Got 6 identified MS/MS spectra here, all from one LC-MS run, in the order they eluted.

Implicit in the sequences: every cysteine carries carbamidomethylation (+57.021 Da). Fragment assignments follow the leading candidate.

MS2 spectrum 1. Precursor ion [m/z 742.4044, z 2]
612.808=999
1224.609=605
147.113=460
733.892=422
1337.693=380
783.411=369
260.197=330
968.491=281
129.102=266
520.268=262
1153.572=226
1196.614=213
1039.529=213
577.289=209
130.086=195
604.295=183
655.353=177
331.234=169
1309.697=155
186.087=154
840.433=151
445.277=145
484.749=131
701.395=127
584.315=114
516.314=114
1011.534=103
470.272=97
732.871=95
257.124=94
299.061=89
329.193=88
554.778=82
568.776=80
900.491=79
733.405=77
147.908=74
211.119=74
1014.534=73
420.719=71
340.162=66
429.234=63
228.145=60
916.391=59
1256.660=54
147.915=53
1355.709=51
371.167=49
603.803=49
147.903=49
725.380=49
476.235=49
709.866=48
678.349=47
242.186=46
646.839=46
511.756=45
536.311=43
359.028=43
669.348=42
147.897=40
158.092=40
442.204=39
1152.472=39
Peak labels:
y1-H2O	129.102
y1-NH3	130.086
y1	147.113
internal NA-CO	158.092
internal NA	186.087
b2-NH3	211.119
b2	228.145
y2-H2O	242.186
internal AQG	257.124
y2	260.197
a3	329.193
y3	331.234
b3-NH3	340.162
internal NAQG	371.167
b8++	420.719
y4	445.277
b4	470.272
b9-NH3++	476.235
b9++	484.749
b10-NH3++	511.756
y5	516.314
b10++	520.268
b11-NH3++	568.776
b11++	577.289
b5	584.315
b12-H2O++	603.803
b12-NH3++	604.295
b12++	612.808
b6	655.353
b13++	669.348
y7	701.395
precursor-NH3++	733.892
b7	783.411
b8	840.433
y9	900.491
b9	968.491
a10	1011.534
y10	1014.534
b10	1039.529
b11	1153.572
a12	1196.614
b12	1224.609
y12	1256.660
a13	1309.697
b13	1337.693
Sequences that fit:
- AREINAQGQANAIK, high

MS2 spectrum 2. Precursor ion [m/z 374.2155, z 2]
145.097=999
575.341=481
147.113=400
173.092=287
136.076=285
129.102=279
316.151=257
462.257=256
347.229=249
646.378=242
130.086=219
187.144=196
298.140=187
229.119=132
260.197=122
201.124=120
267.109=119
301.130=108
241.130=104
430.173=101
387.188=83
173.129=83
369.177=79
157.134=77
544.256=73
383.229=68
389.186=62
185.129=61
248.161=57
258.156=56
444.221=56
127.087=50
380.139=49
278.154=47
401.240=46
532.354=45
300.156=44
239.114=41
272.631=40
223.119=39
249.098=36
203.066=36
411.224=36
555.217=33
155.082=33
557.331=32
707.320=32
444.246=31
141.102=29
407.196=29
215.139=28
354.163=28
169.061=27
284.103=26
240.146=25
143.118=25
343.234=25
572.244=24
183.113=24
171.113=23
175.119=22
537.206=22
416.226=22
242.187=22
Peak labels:
y1-H2O	129.102
y1-NH3	130.086
a2	145.097
y1	147.113
b2-H2O	155.082
internal AL-CO	157.134
b2	173.092
internal SI-CO	173.129
internal SI-H2O	183.113
internal AL	185.129
internal SI	201.124
internal DS	203.066
y4-NH3++	223.119
internal LD	229.119
y2-H2O	242.187
y2	260.197
internal LDS-H2O	298.140
internal ALD	300.156
internal LDS	316.151
y3	347.229
internal ALDS	387.188
y4-H2O	444.246
y4	462.257
y5-H2O	557.331
y5	575.341
y6	646.378
Sequences that fit:
- TALDSIK, high

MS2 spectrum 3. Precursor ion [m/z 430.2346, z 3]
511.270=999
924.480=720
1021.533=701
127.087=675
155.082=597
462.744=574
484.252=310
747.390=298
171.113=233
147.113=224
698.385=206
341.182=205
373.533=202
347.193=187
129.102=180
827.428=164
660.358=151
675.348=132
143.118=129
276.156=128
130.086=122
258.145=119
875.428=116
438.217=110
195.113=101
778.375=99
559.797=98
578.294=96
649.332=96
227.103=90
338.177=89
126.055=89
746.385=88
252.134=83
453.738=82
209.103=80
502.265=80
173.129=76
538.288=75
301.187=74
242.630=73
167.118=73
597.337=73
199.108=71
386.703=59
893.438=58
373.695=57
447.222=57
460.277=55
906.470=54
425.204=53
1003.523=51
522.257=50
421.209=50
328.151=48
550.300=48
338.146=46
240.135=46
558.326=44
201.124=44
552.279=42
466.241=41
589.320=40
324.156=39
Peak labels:
internal GP-CO	127.087
y1-H2O	129.102
y1-NH3	130.086
a2	143.118
y1	147.113
internal GP	155.082
internal PP-CO	167.118
b2	171.113
internal PP	195.113
internal PE-CO	199.108
internal HA	209.103
internal PE	227.103
y4++	242.630
internal GPP	252.134
y2-H2O	258.145
y2	276.156
internal PPE	324.156
internal PET	328.151
internal HAE	338.146
y6-NH3++	341.182
y3	347.193
y10+++	373.533
internal PPPE	421.209
internal PPET	425.204
y8-H2O++	453.738
y8++	462.744
y4-H2O	466.241
y4	484.252
y9-H2O++	502.265
y9++	511.270
internal PPPET	522.257
internal PPETI	538.288
y10++	559.797
internal PETIH	578.294
y5	597.337
internal PETIHA	649.332
internal PPETIH	675.348
y6	698.385
y7	827.428
y8-H2O	906.470
y8	924.480
y9-H2O	1003.523
y9	1021.533
Sequences that fit:
- IGPPPETIHAEK, high

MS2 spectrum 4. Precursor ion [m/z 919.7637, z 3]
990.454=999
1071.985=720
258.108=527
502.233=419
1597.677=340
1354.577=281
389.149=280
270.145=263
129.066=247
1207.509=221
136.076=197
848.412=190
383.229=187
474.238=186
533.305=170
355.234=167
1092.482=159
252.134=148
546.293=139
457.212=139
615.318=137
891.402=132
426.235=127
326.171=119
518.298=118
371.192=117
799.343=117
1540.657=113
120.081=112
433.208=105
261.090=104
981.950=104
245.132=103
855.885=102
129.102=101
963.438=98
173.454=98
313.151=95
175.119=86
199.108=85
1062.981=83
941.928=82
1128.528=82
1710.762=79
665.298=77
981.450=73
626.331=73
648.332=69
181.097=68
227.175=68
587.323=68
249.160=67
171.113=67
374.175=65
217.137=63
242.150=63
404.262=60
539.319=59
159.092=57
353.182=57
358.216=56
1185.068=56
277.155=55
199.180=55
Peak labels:
immonium F	120.081
b2	129.066
immonium Y	136.076
immonium W	159.092
internal IG	171.113
y1	175.119
internal PT-H2O	181.097
internal PT	199.108
internal LI-CO	199.180
internal ML-CO	217.137
internal LI	227.175
internal AIG	242.150
internal ML	245.132
internal IY-CO	249.160
internal PTA-H2O	252.134
b3	258.108
internal EM	261.090
internal PTA	270.145
internal IY	277.155
internal MLI	358.216
internal EML	374.175
internal PTAI	383.229
b4	389.149
y3	404.262
internal YPTA	433.208
a5	474.238
b5	502.233
y4	533.305
a6	587.323
b6	615.318
internal PTAIGW	626.331
y5	648.332
y13++	799.343
y7	848.412
y14++	855.885
y15++	891.402
y16++	941.928
y8	963.438
y17-H2O++	981.450
y17-H2O++ iso1	981.950
y17++	990.454
y18-H2O++	1062.981
y18++	1071.985
y9	1092.482
y19++	1128.528
y20++	1185.068
y10	1207.509
y11	1354.577
y12	1540.657
y13	1597.677
y14	1710.762
Sequences that fit:
- GAEMLIYPTAIGWFDEDAEDEKTR, high

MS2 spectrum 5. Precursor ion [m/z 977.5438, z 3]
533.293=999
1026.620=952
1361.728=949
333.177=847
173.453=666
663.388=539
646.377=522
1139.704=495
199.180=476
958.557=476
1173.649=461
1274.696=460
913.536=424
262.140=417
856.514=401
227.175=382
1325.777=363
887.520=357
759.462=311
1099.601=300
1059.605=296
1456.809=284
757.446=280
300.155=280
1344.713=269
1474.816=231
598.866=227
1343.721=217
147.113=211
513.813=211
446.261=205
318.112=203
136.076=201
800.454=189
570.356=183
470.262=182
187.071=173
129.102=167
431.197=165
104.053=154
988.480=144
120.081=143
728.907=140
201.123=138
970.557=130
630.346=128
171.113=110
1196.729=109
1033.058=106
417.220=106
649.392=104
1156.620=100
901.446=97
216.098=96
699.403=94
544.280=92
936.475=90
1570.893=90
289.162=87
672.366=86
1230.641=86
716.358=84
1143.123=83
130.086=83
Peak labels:
immonium M	104.053
y1-H2O	129.102
y1-NH3	130.086
y1	147.113
internal GI	171.113
internal GE	187.071
a2	199.180
internal IS	201.123
internal TN	216.098
b2	227.175
y2	262.140
internal IGE	300.155
internal GEM	318.112
y3	333.177
internal IGEM	431.197
y4	446.261
b10++	513.813
y5	533.293
b11++	570.356
b12++	598.866
y6	646.377
b13++	663.388
y13-H2O++	672.366
b14++	728.907
b7	757.446
y7	759.462
b8	856.514
y8	887.520
b9	913.536
y9	958.557
b10	1026.620
y10	1059.605
b11	1139.704
b22++	1143.123
y11-NH3	1156.620
y11	1173.649
b12	1196.729
y12	1274.696
b13	1325.777
y13-H2O	1343.721
y13-NH3	1344.713
y13	1361.728
b14	1456.809
y14	1474.816
Sequences that fit:
- LITSDKVVGIIGEMISTNTAQIISIADK, high

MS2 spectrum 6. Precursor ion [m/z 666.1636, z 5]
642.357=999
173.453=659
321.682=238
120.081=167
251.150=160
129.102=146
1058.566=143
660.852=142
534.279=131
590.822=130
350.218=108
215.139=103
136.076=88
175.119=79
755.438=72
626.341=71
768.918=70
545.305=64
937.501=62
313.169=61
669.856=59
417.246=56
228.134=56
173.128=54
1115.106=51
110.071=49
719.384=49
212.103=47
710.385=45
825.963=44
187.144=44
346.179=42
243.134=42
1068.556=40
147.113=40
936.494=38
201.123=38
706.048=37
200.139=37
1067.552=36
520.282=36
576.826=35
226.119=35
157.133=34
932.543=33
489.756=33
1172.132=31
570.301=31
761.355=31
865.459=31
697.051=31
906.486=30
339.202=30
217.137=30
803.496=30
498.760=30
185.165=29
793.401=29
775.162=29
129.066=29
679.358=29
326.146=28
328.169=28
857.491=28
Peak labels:
immonium H	110.071
immonium Y	136.076
y1	175.119
internal TL-CO	187.144
internal IN-CO	200.139
internal TL	215.139
internal PQ	226.119
internal IN	228.134
internal LE	243.134
b2	251.150
y5-NH3++	313.169
y5++	321.682
internal LPQ	339.202
b3	350.218
y3	417.246
b8-H2O++	489.756
b8++	498.760
b9++	534.279
y4	545.305
b10++	590.822
b11++	626.341
y5	642.357
b12-H2O++	660.852
b12++	669.856
b18+++	706.048
b13-H2O++	710.385
b13++	719.384
y6	755.438
b16++	937.501
b18++	1058.566
b9	1067.552
b9 iso1	1068.556
b19++	1115.106
b20++	1172.132
Sequences that fit:
- LHVKPYEEALASVLWHLEINQTLPQLER, high

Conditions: Organisms in this study: Sulfurospirillum multivorans and Sulfurospirillum cavolei NBRC 109482. Experimental condition: material: cells; extract: crude extract, short SDS gel cleanup. The enzyme used for digestion was trypsin. The peptide ions were fragmented by HCD; the mass spectrometer was Orbitrap Fusion.